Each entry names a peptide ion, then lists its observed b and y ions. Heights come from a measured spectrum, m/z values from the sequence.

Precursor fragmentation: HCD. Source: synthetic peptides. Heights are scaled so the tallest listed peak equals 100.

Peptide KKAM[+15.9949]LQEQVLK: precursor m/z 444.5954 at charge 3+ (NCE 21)
129.102 / 28 <b2++>
147.113 / 53 <y1>
238.138 / 1 <b4++>
244.166 / 13 <y4++>
257.197 / 2 <b2>
260.197 / 25 <y2>
294.681 / 30 <b5++>
308.687 / 2 <y5++>
328.234 / 1 <b3>
358.710 / 20 <b6++>
359.265 / 12 <y3>
372.716 / 9 <y6++>
429.258 / 6 <y7++>
475.270 / 5 <b4>
487.260 / 12 <b8++>
487.324 / 23 <y4>
502.776 / 2 <y8++>
536.795 / 38 <b9++>
538.294 / 4 <y9++>
588.354 / 6 <b5>
593.337 / 30 <b10++>
602.342 / 34 <y10++>
616.366 / 100 <y5>
716.412 / 2 <b6>
744.425 / 26 <y6>
857.509 / 4 <y7>
1072.582 / 2 <b9>

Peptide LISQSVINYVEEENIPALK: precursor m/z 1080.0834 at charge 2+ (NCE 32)
147.113 / 5 <y1>
227.175 / 15 <b2>
260.197 / 11 <y2>
314.207 / 5 <b3>
331.234 / 6 <y3>
428.287 / 100 <y4>
442.266 / 3 <b4>
529.298 / 6 <b5>
541.371 / 8 <y5>
628.366 / 6 <b6>
655.414 / 6 <y6>
784.456 / 7 <y7>
913.499 / 7 <y8>
1042.542 / 11 <y9>
1141.610 / 12 <y10>
1304.673 / 11 <y11>
1418.716 / 16 <y12>
1531.800 / 13 <y13>
1630.869 / 2 <y14>
1717.901 / 3 <y15>

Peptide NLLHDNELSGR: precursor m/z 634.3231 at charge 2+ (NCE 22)
175.119 / 2 <y1>
228.134 / 35 <b2>
319.172 / 4 <y3>
341.218 / 35 <b3>
432.257 / 10 <y4>
464.218 / 70 <y8++>
478.277 / 25 <b4>
520.760 / 100 <y9++>
577.302 / 19 <y10++>
593.304 / 14 <b5>
675.342 / 18 <y6>
790.369 / 42 <y7>
836.390 / 8 <b7>
927.428 / 95 <y8>
949.474 / 4 <b8>
1040.512 / 27 <y9>

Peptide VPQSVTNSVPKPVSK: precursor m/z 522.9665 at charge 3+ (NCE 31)
147.113 / 22 <y1>
197.128 / 8 <b2>
234.145 / 10 <y2>
328.211 / 28 <y6++>
412.219 / 5 <b4>
430.266 / 41 <y4>
511.287 / 7 <b5>
528.806 / 10 <y10++>
558.361 / 6 <y5>
578.340 / 5 <y11++>
612.335 / 29 <b6>
621.856 / 30 <y12++>
655.414 / 100 <y6>
685.886 / 7 <y13++>
726.378 / 9 <b7>
734.412 / 15 <y14++>
813.410 / 11 <b8>
841.514 / 6 <y8>
1056.605 / 5 <y10>

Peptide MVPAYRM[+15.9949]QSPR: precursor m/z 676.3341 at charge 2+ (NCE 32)
175.119 / 88 <y1>
231.116 / 82 <b2>
272.172 / 63 <y2>
359.204 / 22 <y3>
487.262 / 14 <y4>
561.280 / 100 <y9++>
634.298 / 16 <y5>
718.370 / 26 <b6>
1121.552 / 22 <y9>

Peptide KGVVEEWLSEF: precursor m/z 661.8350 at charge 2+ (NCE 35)
166.086 / 100 <y1>
186.124 / 2 <b2>
285.192 / 11 <b3>
295.129 / 7 <y2>
382.161 / 6 <y3>
384.261 / 18 <b4>
414.716 / 5 <b7++>
471.258 / 2 <b8++>
513.303 / 13 <b5>
514.774 / 3 <b9++>
642.346 / 34 <b6>
828.425 / 57 <b7>
941.509 / 31 <b8>
1028.541 / 14 <b9>
1157.584 / 9 <b10>

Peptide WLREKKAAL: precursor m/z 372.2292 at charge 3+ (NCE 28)
132.102 / 24 <y1>
203.139 / 9 <y2>
274.176 / 1 <y3>
402.271 / 4 <y4>
408.259 / 23 <y7++>
421.256 / 3 <b6++>
456.774 / 8 <b7++>
464.801 / 100 <y8++>
492.293 / 13 <b8++>
530.366 / 1 <y5>
585.314 / 2 <b4>
659.409 / 1 <y6>
713.409 / 4 <b5>
815.510 / 1 <y7>
841.504 / 2 <b6>

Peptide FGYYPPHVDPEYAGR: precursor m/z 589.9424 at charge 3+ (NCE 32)
205.097 / 9 <b2>
303.178 / 1 <y3>
346.672 / 1 <y6++>
368.160 / 9 <b3>
466.241 / 5 <y4>
522.249 / 21 <y9++>
570.775 / 19 <y10++>
619.302 / 100 <y11++>
692.336 / 38 <y6>
700.833 / 7 <y12++>
807.363 / 11 <y7>
810.876 / 8 <y14++>
906.432 / 10 <y8>
1043.490 / 6 <y9>
1140.543 / 16 <y10>
1237.596 / 6 <y11>

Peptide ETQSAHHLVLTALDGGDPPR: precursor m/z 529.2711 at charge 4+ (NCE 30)
175.119 / 11 <y1>
185.116 / 16 <y3++>
242.629 / 3 <y4++>
272.172 / 9 <y2>
299.651 / 2 <y6++>
357.164 / 1 <y7++>
369.224 / 100 <y3>
396.175 / 1 <b7++>
452.717 / 7 <b8++>
484.251 / 6 <y4>
502.251 / 17 <b9++>
541.273 / 5 <y5>
558.793 / 14 <b10++>
598.294 / 14 <y6>
609.317 / 16 <b11++>
644.836 / 18 <b12++>
701.378 / 3 <b13++>
713.321 / 16 <y7>
758.891 / 2 <b14++>
791.343 / 2 <b7>
904.427 / 3 <b8>
1003.496 / 5 <b9>
1116.580 / 2 <b10>
1288.664 / 1 <b12>

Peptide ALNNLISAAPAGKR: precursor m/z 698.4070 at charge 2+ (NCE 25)
185.128 / 2 <b2>
299.171 / 4 <b3>
413.214 / 18 <b4>
526.298 / 38 <b5>
528.325 / 29 <y5>
549.325 / 4 <y11++>
599.362 / 24 <y6>
606.346 / 32 <y12++>
639.382 / 14 <b6>
662.888 / 3 <y13++>
670.399 / 19 <y7>
726.414 / 4 <b7>
757.432 / 100 <y8>
870.516 / 89 <y9>
983.600 / 16 <y10>
1097.643 / 3 <y11>

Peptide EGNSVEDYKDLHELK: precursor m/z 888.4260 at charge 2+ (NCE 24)
147.113 / 12 <y1>
260.197 / 26 <y2>
301.114 / 9 <b3>
388.146 / 12 <b4>
389.239 / 12 <y3>
487.215 / 12 <b5>
526.298 / 26 <y4>
639.382 / 39 <y5>
731.284 / 16 <b7>
738.372 / 16 <y12++>
754.409 / 30 <y6>
758.831 / 36 <b13++>
795.394 / 32 <y13++>
815.373 / 100 <b14++>
823.905 / 42 <y14++>
882.504 / 24 <y7>
894.348 / 12 <b8>
1045.568 / 51 <y8>
1137.469 / 26 <b10>
1160.595 / 30 <y9>
1250.554 / 15 <b11>
1289.637 / 72 <y10>
1387.612 / 15 <b12>
1516.655 / 27 <b13>

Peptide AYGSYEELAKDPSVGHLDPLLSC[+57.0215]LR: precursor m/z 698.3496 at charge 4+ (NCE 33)
175.119 / 7 <y1>
235.108 / 39 <b2>
288.203 / 2 <y2>
292.129 / 9 <b3>
379.161 / 2 <b4>
429.747 / 6 <y7++>
448.234 / 3 <y3>
535.266 / 15 <y4>
602.989 / 1 <y16+++>
612.332 / 11 <y10++>
640.843 / 11 <y11++>
648.350 / 14 <y5>
690.377 / 4 <y12++>
707.377 / 10 <y19+++>
733.893 / 3 <y13++>
761.434 / 4 <y6>
782.419 / 57 <y14++>
804.746 / 8 <y21+++>
833.756 / 10 <y22+++>
839.933 / 12 <y15++>
852.764 / 67 <y23+++>
858.487 / 100 <y7>
903.980 / 16 <y16++>
907.118 / 6 <y24+++>
939.499 / 19 <y17++>
973.514 / 36 <y8>
996.041 / 10 <y18++>
1060.562 / 7 <y19++>
1086.598 / 18 <y9>
1125.083 / 4 <y20++>
1223.656 / 3 <y10>
1280.678 / 6 <y11>
1379.746 / 1 <y12>
1563.831 / 3 <y14>

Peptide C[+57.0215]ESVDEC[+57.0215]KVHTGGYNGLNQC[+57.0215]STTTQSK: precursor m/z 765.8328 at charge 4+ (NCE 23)
147.113 / 6 <y1>
234.145 / 22 <y2>
290.081 / 17 <b2>
362.203 / 15 <y3>
377.113 / 7 <b3>
456.708 / 19 <y8++>
463.251 / 17 <y4>
476.181 / 5 <b4>
520.737 / 20 <y9++>
564.299 / 26 <y5>
577.759 / 48 <y10++>
591.208 / 3 <b5>
598.579 / 17 <b16+++>
636.273 / 8 <b17+++>
665.346 / 38 <y6>
674.288 / 30 <b18+++>
716.974 / 49 <b19+++>
730.301 / 4 <b13++>
752.378 / 100 <y7>
770.318 / 19 <b20+++>
811.832 / 7 <b14++>
868.854 / 9 <b15++>
897.365 / 54 <b16++>
912.409 / 80 <y8>
953.907 / 53 <b17++>
1010.928 / 26 <b18++>
1040.468 / 22 <y9>
1074.957 / 13 <b19++>
1154.511 / 21 <y10>

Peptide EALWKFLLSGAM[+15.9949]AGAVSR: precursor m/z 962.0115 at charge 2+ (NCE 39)
175.119 / 49 <y1>
201.087 / 100 <b2>
262.151 / 9 <y2>
314.171 / 40 <b3>
361.219 / 6 <y3>
489.278 / 10 <y5>
500.250 / 19 <b4>
560.315 / 18 <y6>
628.345 / 6 <b5>
775.414 / 22 <b6>
835.409 / 9 <y9>
888.498 / 6 <b7>
922.441 / 21 <y10>
1035.525 / 16 <y11>
1148.609 / 12 <y12>
1295.678 / 17 <y13>